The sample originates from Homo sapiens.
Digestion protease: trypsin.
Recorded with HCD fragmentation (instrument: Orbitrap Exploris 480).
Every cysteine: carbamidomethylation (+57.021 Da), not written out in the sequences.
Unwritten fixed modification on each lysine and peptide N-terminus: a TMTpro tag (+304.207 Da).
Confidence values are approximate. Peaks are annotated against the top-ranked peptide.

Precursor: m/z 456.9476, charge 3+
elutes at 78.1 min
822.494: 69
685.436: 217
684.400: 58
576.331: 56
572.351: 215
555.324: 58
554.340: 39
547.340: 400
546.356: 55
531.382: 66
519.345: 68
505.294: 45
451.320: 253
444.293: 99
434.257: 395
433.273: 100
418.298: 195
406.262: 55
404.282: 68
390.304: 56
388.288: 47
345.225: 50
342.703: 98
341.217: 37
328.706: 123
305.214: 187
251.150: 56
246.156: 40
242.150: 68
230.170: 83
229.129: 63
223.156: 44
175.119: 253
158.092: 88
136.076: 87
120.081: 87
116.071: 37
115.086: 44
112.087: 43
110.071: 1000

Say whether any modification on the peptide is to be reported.
No, none.

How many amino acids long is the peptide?
It has 9 residues.

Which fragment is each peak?
immonium H at 110.071; immonium R-NH3 at 112.087; y1-NH3 at 158.092; y1 at 175.119; int LH-CO at 223.156; y2-NH3 at 229.129; int LQ at 242.150; y2 at 246.156; int LH at 251.150; whole tag at 305.214; int LQV at 341.217; b3++ at 342.703; y3 at 345.225; a1 at 406.262; b1 at 434.257; y4 at 444.293; a2 at 519.345; b2 at 547.340; y5-NH3 at 555.324; y5 at 572.351; b3 at 684.400; y6 at 685.436; y7 at 822.494

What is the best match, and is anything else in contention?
{"ELHLQVVAR": 0.99}

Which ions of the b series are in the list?
b1, b2 and b3.

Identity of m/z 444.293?
For m/z 444.293, the assignment is y4: the last 4 residues (VVAR), charge 1+.

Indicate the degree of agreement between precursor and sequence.
Against the calculated m/z of 456.9476, the error is 0.0 ppm.

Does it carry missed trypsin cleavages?
None were missed.